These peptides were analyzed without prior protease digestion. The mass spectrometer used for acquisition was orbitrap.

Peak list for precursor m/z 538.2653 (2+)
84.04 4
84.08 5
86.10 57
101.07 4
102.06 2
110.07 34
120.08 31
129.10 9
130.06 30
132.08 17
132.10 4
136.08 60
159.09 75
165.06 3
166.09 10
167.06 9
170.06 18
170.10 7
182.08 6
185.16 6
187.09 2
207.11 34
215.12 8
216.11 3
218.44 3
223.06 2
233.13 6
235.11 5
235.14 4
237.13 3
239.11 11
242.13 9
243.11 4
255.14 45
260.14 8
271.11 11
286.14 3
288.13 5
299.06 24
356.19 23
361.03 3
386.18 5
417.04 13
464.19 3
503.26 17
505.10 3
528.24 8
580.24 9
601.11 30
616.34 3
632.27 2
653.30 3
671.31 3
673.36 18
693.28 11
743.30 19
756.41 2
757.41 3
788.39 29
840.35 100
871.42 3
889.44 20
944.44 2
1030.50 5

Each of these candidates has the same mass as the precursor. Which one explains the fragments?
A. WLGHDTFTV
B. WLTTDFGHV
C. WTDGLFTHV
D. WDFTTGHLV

C, that is, WTDGLFTHV. The number of matched b and y ions is 1 for A, 2 for B, 8 for C and 1 for D.

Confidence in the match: secure
Fragment annotation: Imm-L/I (86.10) | Imm-H (110.07) | Imm-F (120.08) | Imm-W (159.09) | y2 (255.14) | a2 (260.14) | internal DGL (286.14) | b2 (288.13) | y3 (356.19) | internal FTH (386.18) | y4 (503.26) | y5 (616.34) | y6 (673.36) | y7 (788.39) | y8 (889.44)